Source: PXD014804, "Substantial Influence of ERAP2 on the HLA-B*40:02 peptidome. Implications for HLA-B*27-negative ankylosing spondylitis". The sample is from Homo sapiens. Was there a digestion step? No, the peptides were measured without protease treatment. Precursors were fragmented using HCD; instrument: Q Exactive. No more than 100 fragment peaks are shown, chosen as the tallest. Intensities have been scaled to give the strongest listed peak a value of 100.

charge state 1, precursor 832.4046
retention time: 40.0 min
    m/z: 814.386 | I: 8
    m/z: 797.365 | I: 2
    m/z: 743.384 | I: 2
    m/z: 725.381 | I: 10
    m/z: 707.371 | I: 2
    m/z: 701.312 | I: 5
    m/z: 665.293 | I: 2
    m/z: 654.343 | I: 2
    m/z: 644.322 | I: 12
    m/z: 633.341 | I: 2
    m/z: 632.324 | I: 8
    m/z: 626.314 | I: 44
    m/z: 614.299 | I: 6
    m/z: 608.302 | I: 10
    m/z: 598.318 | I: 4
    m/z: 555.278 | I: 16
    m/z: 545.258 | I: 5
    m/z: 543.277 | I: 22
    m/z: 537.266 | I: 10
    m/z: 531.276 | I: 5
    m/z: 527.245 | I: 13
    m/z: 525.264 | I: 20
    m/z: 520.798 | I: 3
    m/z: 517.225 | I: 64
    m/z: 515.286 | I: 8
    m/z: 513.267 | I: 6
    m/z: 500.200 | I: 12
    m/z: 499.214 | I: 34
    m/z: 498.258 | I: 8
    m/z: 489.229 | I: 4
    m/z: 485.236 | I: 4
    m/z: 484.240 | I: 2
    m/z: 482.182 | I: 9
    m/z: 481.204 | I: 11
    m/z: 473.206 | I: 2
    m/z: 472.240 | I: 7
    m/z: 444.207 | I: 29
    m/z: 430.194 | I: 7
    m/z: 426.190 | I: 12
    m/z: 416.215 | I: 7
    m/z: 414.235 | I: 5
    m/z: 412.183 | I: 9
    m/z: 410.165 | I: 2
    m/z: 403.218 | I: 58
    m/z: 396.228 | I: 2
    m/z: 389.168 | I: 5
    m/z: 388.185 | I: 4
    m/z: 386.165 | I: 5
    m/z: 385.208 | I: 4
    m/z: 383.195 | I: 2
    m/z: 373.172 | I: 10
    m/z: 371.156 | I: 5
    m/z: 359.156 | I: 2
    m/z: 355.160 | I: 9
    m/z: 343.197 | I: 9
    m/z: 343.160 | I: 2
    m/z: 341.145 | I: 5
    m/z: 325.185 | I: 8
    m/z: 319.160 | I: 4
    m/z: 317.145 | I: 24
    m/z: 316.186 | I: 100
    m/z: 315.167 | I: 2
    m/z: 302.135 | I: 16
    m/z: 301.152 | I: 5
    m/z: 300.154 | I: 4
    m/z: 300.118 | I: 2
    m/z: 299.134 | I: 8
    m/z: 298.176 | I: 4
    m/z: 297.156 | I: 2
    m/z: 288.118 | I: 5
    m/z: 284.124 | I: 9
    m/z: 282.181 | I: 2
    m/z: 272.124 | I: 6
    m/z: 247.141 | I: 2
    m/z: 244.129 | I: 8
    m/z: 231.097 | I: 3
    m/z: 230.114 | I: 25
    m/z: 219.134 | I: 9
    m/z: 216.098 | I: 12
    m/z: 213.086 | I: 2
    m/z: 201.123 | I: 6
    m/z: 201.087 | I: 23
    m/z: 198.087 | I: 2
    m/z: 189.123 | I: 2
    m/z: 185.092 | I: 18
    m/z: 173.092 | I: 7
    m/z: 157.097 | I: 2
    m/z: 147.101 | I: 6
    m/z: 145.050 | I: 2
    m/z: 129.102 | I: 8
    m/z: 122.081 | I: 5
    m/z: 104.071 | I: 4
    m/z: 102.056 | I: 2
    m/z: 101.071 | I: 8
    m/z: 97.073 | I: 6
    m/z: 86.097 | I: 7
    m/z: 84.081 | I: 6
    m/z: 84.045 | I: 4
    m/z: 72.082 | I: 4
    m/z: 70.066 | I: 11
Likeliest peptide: AETQSPSL
P(correct): 99%
Theoretical neutral mass: 831.3974 Da
Explained intensity: 54%
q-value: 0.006
From protein: Nuclear pore complex protein Nup50 (NUP50, Q9UKX7)
Organism: Homo sapiens
Observed mass: 831.397 Da
Peak identities: 316.186 y3, 517.225 b5, 403.218 y4, 499.214 b5-H2O, 230.114 int(TQ), 317.145 int(TQS), 201.087 b2, 185.092 int(SP), 302.135 b3, 500.200 b5-NH3, 216.098 int(QS), 70.066 Imm-P, 412.183 b4-H2O, 219.134 y2, 101.071 Imm-Q, 632.324 y6, 299.134 int(TQS-H2O), 86.097 Imm-L/I, 173.092 a2, 430.194 b4, 272.124 int(SPS), 201.123 y2-H2O, 513.267 y5-H2O, 341.145 int(ETQ-H2O), 701.312 b7, 531.276 y5, 385.208 y4-H2O, 84.045 Imm-E-H2O, 298.176 y3-H2O, 489.229 a5, 231.097 int(ET), 213.086 int(ET-H2O), 102.056 Imm-E, 157.097 int(SP-CO), 359.156 int(ETQ), 198.087 int(QS-H2O)